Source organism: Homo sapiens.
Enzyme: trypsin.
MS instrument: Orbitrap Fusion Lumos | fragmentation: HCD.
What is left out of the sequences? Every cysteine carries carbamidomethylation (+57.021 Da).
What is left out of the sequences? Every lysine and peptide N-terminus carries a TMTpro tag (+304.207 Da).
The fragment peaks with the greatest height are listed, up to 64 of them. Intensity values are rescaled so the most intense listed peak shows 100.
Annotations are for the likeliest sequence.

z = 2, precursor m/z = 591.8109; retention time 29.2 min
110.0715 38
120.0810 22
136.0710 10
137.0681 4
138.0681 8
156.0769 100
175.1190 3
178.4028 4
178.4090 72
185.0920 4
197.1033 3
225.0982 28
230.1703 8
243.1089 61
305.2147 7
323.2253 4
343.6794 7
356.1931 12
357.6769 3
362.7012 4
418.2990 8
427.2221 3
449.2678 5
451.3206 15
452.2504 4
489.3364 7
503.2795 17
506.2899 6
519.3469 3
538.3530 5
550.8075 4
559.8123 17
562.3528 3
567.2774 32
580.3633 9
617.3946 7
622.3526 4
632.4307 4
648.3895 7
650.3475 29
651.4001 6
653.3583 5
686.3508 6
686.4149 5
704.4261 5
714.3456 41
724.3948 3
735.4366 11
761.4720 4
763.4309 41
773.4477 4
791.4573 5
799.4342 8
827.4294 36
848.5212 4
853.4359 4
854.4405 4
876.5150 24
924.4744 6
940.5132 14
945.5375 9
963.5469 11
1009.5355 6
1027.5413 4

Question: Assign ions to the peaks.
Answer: y1 +H (156.0769), y2 +S (243.1089), y3 +L (356.1931), b1 +M[Oxidation] (452.2504), b2 +D (567.2774), b3 +F (714.3456), b4 +I (827.4294), b5 +L (940.5132), b6 +S (1027.5413), y1-H2O (138.0681), y2-H2O (225.0982), b2-CH4SO (503.2795), b3-CH4SO (650.3475), b4-CH4SO (763.4309), b5-CH4SO (876.5150), b6-CH4SO (963.5469), b6-H2O (1009.5355), a3 (686.3508), a4 (799.4342), precursor-CH4SO++ (559.8123), H immonium (110.0715), F immonium (120.0810), intact tag (305.2147)

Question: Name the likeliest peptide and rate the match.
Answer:
* M[Oxidation]DFILSH (prob. 0.99)

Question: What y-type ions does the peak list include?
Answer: y1, y2 and y3.